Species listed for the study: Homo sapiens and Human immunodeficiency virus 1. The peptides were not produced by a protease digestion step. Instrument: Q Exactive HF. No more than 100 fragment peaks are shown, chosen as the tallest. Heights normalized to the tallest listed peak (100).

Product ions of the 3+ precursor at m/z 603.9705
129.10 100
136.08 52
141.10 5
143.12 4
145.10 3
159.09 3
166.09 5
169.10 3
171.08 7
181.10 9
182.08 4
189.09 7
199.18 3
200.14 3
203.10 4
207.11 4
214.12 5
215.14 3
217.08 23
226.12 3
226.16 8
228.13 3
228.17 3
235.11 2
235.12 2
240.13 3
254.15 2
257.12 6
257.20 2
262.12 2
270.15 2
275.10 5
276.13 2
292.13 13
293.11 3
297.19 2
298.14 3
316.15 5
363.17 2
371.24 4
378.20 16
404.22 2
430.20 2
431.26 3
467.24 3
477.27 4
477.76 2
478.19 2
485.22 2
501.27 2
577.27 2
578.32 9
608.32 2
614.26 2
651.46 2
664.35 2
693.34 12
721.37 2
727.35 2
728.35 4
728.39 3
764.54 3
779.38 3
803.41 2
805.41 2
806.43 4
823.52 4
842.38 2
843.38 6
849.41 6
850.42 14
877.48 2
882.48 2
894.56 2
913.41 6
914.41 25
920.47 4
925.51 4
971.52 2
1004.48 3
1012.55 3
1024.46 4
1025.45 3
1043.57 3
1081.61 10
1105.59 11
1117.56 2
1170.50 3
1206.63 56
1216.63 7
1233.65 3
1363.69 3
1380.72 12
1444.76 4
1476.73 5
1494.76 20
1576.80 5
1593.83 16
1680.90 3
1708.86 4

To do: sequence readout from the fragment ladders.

Converting the precursor at m/z 603.9705 (3+) to neutral mass gives 1808.890 Da.

From a start of water plus a proton (19.018), the y ions read from the C-terminal end:
y? 378.20: +359.18 = a gap (residues unknown)
y? 477.27: +99.07 = V
y? 578.32: +101.05 = T
y? 693.34: +115.02 = D
y? 806.43: +113.09 = L/I
y? 920.47: +114.04 = N
y? 1105.59: +185.12 = a gap (could be G + K, in either order)
y? 1233.65: +128.06 = Q
y? 1380.72: +147.07 = F
y? 1494.76: +114.04 = N
y? 1593.83: +99.07 = V
y? 1708.86: +115.03 = D
Delta mass, final y ion to intact peptide (MH+): 101.04 = T

The b series goes from the N-terminus, and its starting value is a proton (1.007):
b2 217.08: +216.07 = a gap (could be D + T, or E + S, in either order)
b3 316.15: +99.07 = V
b4 430.20: +114.05 = N
b5 577.27: +147.07 = F
b? 1004.48: +427.21 = a gap (residues unknown)
b? 1117.56: +113.08 = L/I

Reading, N- to C-terminus: TDVNFQ[185.12]NLDTV[359.18] (unresolved stretches are given as masses). L stands for leucine or isoleucine, which have the same mass.

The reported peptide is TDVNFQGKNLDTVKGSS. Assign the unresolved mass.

185.12: GK, 185.116 by calculation
359.18: KGSS, 359.180 by calculation
Whole peptide: calculated 1808.890 Da, measured 1808.890.

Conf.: very high, 99%
What each peak is: 189.09 a_2 | 217.08 b_2 | 298.14 b_3-H2O | 316.15 b_3 | 378.20 y_4 | 430.20 b_4 | 477.27 y_5 | 577.27 b_5 | 578.32 y_6 | 608.32 y_12-H2O^2 | 693.34 y_7 | 806.43 y_8 | 920.47 y_9 | 1004.48 b_9 | 1105.59 y_11 | 1117.56 b_10 | 1216.63 y_12-NH3 | 1233.65 y_12 | 1363.69 y_13-NH3 | 1380.72 y_13 | 1494.76 y_14 | 1576.80 y_15-NH3 | 1593.83 y_15 | 1708.86 y_16
Probably co-isolated: YQADIERM[Oxidation]Y, charge 2, m/z 602.77; its peaks: 182.08 y_1 | 292.13 b_2 | 363.17 b_3 | 478.19 b_4 | 485.22 y_3 | 614.26 y_4 | 727.35 y_5 | 842.38 y_6 | 913.41 y_7